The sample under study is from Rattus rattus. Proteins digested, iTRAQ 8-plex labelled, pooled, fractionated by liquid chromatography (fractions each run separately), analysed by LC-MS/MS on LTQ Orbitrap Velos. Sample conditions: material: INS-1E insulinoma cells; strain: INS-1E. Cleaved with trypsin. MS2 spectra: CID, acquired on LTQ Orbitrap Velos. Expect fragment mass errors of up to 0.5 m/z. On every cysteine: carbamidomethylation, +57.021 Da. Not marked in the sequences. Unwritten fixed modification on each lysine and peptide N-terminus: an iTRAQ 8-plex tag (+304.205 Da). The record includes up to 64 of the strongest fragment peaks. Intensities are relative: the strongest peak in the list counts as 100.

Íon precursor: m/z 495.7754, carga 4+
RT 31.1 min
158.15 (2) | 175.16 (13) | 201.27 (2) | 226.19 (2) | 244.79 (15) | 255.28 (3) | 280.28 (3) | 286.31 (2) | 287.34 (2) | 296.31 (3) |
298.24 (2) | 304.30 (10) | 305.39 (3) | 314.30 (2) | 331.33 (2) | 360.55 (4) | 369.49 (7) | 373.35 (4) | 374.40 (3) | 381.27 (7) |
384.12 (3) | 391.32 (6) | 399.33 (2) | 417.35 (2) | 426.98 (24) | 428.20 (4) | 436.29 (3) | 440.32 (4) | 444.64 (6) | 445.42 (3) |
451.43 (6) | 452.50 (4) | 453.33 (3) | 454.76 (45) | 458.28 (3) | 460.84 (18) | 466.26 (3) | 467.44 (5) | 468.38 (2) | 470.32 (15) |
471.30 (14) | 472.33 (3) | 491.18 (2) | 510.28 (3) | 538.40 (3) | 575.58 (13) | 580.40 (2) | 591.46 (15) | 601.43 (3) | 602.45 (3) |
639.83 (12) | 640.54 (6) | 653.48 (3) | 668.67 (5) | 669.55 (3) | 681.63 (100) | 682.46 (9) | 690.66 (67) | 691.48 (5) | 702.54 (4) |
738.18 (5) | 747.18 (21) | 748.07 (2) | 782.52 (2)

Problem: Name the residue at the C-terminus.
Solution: That is arginine (R).

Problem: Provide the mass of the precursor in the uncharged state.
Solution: Using (m/z − 1.00728) × 4, the mass is 1979.072 Da.

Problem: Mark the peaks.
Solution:
y1 +R 175.16
y2 +E 304.30
y3 +S 391.32
y4++ +P 244.79
y5 +L 601.43
y6 +T 702.54
b2++ +KD 426.98
b5++ +EPA 575.58
b6++ +E 639.83
b7++ +T 690.66
b8++ +L 747.18
y4-H2O 470.32
b7-H2O++ 681.63

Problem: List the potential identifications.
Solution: KDEPAETLPSER
Posterior probability: 99%